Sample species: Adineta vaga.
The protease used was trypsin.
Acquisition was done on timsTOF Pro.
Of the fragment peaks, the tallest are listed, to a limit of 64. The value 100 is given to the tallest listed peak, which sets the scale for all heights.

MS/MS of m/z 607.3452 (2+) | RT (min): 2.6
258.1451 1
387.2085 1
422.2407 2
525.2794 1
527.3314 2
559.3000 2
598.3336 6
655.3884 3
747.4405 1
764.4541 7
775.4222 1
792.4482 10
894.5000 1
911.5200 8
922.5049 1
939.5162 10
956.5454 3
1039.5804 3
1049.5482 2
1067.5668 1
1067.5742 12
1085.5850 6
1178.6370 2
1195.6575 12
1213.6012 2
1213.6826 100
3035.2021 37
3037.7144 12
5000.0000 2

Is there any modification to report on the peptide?
Modifications to report: none.

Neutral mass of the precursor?
From (m/z − 1.00728) × 2 we get 1212.676 Da.

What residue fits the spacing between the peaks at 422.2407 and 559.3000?
The residue matching the gap of 137.0593 is histidine (H), residue mass 137.0589.

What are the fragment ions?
{"422.2407": "y3", "559.3000": "y4", "1085.5850": "y8", "527.3314": "b4", "655.3884": "b5", "792.4482": "b6", "939.5162": "b7", "1067.5742": "b8", "258.1451": "y2-NH3", "775.4222": "b6-NH3", "764.4541": "a6", "911.5200": "a7", "1039.5804": "a8", "598.3336": "precursor-H2O^2", "1213.6826": "precursor"}

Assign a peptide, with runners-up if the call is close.
KRLEQHFQK
Reliability: near certain, 99%

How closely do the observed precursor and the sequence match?
The theoretical m/z is 607.3436, which gives an error of +2.6 ppm.